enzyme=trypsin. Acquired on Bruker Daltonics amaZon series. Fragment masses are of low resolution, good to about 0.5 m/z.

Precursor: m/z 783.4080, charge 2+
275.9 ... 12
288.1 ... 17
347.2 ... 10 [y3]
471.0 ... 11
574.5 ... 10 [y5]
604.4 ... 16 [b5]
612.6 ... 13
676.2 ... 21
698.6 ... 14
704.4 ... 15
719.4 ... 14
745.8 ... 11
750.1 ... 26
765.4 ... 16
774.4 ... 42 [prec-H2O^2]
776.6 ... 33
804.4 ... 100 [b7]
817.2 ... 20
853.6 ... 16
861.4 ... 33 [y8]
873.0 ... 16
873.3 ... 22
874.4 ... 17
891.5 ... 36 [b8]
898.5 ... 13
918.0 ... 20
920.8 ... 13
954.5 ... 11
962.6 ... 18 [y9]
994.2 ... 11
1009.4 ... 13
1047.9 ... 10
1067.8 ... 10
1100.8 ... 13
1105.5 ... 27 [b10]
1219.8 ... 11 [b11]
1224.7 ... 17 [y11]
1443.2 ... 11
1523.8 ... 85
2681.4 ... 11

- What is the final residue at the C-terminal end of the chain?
  Q, that is, glutamine.

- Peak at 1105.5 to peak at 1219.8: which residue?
  Here the gap is 114.3, a match for asparagine (N) with its residue mass of 114.0.

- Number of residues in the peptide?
  14 residues.

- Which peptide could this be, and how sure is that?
  #1 EIVDFTVSTLNSLQ (prob. 99%)